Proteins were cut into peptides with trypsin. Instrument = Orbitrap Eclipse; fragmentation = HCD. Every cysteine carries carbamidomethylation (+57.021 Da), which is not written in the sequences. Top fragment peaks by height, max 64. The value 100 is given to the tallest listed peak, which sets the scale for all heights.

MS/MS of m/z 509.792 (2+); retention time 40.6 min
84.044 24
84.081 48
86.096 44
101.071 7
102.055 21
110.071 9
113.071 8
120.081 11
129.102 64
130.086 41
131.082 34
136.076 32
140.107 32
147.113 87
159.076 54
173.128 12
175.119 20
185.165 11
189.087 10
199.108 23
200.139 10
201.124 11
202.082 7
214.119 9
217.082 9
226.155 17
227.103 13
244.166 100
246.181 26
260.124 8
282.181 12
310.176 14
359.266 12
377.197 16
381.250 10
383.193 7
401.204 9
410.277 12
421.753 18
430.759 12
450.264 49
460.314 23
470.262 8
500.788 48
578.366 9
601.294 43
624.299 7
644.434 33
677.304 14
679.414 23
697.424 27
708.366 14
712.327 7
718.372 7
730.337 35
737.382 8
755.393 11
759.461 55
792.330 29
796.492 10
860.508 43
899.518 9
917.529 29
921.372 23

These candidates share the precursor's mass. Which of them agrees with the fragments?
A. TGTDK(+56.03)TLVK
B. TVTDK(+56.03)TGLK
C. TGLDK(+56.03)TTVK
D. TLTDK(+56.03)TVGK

Choice A, TGTDK(+56.03)TLVK. Matched b and y ions by option: 11 for A, 3 for B, 6 for C and 2 for D.

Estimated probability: 90%
Identified fragments: 84.081 is imm K-NH3, 86.096 is imm L/I, 129.102 is y1-H2O, 130.086 is y1-NH3, 131.082 is a2, 147.113 is y1, 159.076 is b2, 189.087 is int TD-CO, 217.082 is int TD, 246.181 is y2, 260.124 is b3, 359.266 is y3, 383.193 is int TDK(+56.03)-H2O, 401.204 is int TDK(+56.03), 421.753 is y7-H2O 2+, 430.759 is y7 2+, 450.264 is y8-H2O 2+, 460.314 is y4, 500.788 is parent-H2O 2+, 644.434 is y5, 755.393 is b7-H2O, 759.461 is y6, 860.508 is y7, 899.518 is y8-H2O, 917.529 is y8